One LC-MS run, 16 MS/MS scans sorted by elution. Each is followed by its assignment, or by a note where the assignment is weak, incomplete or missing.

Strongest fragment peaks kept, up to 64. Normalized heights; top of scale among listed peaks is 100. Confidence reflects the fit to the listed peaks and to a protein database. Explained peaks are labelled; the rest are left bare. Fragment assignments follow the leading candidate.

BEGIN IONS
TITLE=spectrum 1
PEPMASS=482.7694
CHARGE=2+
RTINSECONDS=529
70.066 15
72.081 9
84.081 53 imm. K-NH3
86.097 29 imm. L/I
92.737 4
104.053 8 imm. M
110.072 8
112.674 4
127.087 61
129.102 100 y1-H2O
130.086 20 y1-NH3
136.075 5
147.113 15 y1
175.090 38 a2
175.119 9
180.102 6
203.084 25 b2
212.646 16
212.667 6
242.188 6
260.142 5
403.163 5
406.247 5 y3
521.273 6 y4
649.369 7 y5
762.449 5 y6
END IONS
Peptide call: AMLKDMKK - 0.95
Mods: none | Matched intensity: 66%

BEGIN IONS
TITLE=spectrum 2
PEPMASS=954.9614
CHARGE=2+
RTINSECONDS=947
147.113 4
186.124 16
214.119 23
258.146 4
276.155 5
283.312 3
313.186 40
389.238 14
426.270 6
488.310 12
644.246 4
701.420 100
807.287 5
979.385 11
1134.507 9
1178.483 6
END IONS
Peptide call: unknown

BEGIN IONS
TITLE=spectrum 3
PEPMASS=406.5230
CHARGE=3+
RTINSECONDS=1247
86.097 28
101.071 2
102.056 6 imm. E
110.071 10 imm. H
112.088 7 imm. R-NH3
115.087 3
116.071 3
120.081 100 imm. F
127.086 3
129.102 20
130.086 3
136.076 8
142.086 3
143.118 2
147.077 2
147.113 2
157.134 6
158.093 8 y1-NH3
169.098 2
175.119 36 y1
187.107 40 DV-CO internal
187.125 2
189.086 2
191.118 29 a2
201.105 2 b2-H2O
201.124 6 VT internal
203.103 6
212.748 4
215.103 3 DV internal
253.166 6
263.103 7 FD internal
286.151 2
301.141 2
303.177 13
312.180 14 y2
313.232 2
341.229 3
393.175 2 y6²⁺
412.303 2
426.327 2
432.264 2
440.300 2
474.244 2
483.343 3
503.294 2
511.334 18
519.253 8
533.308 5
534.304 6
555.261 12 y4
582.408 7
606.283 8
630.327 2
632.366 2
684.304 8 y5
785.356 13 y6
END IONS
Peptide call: AFDVTENEHR - 0.65

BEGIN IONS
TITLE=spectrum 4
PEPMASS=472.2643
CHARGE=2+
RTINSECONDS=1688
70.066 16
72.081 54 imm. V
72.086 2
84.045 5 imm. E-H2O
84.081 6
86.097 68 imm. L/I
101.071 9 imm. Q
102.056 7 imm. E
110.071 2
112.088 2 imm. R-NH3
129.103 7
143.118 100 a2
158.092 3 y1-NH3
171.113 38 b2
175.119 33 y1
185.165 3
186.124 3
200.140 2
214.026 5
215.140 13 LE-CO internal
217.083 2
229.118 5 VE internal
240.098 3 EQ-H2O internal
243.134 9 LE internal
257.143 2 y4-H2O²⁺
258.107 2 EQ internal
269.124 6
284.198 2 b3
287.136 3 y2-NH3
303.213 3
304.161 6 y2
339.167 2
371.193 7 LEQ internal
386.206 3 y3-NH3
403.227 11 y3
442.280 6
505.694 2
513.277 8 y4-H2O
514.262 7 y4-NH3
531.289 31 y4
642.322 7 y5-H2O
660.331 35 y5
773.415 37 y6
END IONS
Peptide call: AVLEQVER - 0.98
Mods: none | Matched intensity: 88%

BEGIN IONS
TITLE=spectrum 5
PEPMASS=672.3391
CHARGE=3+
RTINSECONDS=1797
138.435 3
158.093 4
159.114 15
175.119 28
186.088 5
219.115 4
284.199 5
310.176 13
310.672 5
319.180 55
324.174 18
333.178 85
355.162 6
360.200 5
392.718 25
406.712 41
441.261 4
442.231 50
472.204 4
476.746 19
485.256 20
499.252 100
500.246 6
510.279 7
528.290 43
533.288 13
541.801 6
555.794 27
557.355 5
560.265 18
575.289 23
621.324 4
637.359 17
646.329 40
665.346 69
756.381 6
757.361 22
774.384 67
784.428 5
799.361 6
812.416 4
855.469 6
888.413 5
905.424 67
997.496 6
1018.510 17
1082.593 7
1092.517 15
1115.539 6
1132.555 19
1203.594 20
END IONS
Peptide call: no peptide assigned

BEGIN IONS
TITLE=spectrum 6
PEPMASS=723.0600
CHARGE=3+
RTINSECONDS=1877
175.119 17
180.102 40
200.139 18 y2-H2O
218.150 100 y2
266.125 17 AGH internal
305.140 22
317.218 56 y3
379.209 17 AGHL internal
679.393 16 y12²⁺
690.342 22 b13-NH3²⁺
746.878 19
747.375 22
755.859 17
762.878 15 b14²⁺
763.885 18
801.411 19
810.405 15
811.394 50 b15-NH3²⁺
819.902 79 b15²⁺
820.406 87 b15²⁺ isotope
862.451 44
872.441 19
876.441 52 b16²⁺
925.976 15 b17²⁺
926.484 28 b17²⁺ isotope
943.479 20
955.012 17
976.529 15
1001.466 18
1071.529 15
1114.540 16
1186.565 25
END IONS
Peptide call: KMAGHLGDERVTTQNLVVAK - 0.90
Mods: none | Matched intensity: 60%

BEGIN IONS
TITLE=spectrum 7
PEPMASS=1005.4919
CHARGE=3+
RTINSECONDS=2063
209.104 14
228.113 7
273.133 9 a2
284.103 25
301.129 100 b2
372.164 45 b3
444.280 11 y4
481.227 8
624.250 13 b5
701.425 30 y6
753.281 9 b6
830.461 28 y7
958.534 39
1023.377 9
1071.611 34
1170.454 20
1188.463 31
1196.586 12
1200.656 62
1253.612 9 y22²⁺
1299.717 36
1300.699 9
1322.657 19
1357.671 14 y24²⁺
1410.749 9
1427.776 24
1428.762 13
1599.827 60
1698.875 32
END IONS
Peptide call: YHAHDEQNSFKVGDQVSIEETRPISK - 0.90
Mods: none | Matched intensity: 37%

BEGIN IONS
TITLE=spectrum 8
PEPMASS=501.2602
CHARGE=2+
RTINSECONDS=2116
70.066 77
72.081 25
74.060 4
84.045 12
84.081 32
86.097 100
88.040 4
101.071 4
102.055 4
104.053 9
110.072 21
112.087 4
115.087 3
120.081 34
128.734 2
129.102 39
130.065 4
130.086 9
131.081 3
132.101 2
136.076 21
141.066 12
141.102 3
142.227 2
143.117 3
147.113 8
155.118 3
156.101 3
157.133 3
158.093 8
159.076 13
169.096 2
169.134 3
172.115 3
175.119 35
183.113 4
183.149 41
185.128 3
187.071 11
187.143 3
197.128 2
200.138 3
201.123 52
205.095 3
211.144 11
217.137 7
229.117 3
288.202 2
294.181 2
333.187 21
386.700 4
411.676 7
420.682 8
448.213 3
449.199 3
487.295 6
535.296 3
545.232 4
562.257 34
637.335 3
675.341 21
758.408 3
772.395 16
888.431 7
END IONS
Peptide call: no reliable match

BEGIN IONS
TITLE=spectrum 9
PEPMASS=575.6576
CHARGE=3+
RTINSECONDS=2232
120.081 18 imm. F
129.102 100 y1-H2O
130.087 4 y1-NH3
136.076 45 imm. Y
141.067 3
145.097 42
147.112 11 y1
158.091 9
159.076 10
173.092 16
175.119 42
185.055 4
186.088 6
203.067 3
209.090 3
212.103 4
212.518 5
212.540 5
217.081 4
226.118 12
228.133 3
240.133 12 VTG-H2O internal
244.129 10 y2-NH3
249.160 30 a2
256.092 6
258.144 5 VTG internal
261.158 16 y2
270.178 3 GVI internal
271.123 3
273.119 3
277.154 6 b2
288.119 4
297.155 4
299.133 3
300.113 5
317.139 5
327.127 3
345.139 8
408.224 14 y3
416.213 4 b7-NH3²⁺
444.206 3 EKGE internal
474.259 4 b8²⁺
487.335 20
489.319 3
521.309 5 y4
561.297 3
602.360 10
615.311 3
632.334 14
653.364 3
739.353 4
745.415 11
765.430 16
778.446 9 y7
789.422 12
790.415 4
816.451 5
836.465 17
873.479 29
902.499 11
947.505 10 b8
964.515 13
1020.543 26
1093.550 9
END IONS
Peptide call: LYEKGEKVTGVIFNK - 0.90
Mods: none | Matched intensity: 42%
Likely also present: TADSANAEQAYDALKR [z=3] - b2 173.092, y1 175.119, b3 288.119, y4 487.335, y5 602.360, y7 836.465, y8 964.515

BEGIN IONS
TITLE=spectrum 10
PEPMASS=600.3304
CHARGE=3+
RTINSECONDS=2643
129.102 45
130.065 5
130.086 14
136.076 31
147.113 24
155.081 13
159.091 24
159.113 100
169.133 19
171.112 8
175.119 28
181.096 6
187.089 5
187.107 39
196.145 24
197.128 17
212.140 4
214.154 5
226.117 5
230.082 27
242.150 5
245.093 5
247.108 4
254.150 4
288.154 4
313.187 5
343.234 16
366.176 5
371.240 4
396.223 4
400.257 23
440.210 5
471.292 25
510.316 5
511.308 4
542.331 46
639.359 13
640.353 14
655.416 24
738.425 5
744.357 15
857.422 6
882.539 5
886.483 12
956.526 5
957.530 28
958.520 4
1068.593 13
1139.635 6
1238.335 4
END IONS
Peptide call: unassigned

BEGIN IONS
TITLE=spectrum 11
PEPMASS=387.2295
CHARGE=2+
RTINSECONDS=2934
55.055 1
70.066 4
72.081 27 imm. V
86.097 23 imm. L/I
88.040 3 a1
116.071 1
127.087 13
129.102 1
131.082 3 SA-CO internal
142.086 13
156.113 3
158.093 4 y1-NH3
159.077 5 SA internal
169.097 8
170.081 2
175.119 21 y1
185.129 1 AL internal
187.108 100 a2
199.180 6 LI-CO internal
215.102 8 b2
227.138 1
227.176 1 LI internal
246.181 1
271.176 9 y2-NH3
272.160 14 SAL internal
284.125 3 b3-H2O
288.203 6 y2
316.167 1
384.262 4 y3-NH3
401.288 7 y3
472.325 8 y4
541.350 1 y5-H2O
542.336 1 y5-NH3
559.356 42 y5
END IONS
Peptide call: DVSALIR - 0.90
Mods: none | Matched intensity: 85%

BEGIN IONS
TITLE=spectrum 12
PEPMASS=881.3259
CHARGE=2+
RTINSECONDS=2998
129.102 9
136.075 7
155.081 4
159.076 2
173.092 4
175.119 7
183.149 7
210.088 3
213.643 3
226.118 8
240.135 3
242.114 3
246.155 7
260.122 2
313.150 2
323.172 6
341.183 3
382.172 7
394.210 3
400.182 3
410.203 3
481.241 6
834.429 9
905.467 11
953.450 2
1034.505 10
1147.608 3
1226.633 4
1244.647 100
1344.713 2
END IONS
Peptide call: not identified

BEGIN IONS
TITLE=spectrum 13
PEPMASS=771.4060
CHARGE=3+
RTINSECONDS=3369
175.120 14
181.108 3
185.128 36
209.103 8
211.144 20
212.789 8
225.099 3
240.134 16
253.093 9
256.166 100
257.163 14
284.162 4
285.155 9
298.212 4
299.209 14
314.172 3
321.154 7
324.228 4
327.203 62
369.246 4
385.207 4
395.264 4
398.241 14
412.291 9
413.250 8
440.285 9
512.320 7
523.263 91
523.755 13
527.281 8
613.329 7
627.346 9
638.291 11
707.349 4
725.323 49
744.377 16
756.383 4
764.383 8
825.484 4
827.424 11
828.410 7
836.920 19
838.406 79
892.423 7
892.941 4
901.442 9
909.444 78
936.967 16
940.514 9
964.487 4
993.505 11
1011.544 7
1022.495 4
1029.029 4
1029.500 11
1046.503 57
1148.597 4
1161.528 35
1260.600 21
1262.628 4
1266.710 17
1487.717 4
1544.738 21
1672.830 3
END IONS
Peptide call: no confident match

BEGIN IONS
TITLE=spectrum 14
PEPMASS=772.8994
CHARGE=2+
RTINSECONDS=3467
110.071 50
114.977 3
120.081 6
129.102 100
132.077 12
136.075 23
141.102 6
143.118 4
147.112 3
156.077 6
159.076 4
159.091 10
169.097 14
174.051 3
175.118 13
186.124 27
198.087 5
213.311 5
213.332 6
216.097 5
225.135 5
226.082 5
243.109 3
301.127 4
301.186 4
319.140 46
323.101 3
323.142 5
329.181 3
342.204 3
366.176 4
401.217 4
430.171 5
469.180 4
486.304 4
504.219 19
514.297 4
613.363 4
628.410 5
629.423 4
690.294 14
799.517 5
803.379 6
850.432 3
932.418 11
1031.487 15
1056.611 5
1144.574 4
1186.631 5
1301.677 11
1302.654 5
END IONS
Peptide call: none found

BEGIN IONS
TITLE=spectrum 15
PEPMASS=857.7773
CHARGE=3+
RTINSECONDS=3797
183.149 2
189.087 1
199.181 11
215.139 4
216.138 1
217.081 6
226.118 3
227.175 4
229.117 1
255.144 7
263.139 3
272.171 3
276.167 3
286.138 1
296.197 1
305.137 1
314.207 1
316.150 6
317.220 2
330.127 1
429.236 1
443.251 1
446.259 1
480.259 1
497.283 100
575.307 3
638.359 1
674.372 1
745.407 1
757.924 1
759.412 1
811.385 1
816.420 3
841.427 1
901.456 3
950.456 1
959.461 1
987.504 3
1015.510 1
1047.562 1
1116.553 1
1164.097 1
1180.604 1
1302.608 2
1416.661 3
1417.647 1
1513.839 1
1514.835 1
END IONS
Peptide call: unidentified

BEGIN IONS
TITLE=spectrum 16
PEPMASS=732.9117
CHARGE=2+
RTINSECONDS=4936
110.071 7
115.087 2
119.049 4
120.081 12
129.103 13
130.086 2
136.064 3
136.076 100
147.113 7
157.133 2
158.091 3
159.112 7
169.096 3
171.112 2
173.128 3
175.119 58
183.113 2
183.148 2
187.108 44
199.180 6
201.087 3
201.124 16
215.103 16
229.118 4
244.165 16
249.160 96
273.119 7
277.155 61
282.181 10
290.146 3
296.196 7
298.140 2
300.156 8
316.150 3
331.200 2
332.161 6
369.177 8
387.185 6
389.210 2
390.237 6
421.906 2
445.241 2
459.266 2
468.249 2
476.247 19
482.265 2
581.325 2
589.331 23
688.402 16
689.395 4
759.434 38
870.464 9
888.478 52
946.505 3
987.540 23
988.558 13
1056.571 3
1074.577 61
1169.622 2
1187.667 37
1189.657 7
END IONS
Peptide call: no reliable match

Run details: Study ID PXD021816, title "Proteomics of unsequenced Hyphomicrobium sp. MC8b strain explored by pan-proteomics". Species sampled: Hyphomicrobium sp. MC8b. Differential label-free shotgun proteomics of the unsequenced dichloromethane-degrading bacterium Hyphomicrobium sp. MC8b grown with dichloromethane or methanol as sole carbon source (five biological replicates each in the study), searched against a pan-proteome database of 13 Hyphomicrobium genomes. The aim was to identify proteins needed for dichloromethane degradation, notably the DcmA dehalogenase. Recorded for this sample: strain: MC8b; material: cells; medium: mineral minimal medium; time: exponential phase; genome: PRJEB40967. Protease for the digest: trypsin. The experiment used Q Exactive HF as its mass spectrometer.